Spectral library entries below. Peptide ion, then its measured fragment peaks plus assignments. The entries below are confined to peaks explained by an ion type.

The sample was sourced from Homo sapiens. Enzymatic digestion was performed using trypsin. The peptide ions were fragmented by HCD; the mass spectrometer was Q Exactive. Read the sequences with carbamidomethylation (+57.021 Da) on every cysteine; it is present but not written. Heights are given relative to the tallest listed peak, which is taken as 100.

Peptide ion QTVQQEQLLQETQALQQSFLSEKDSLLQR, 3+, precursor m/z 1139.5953
240.097 20 internal-QE-H2O
242.151 29 internal-QL
257.125 17 internal-QQ
258.108 53 internal-QE
311.170 24 b3-H2O
329.182 23 b3
371.192 16 internal-EQL
386.167 23 internal-QQE
439.231 13 b4-H2O
457.239 16 b4
568.270 53 b5-NH3
616.379 85 y5
697.318 27 b6-NH3
731.404 21 y6
859.495 26 y7
938.456 21 b8-NH3
988.536 15 y8
1075.568 100 y9
1166.573 18 y20-NH3++
1175.124 22 y20++
1188.652 23 y10
1335.726 20 y11
1422.760 81 y12
1533.798 17 y13-NH3
1550.823 62 y13
1661.845 20 y14-NH3
1678.878 26 y14
1791.960 23 y15
1862.986 22 y16
2092.098 18 y18
P(correct): 0.99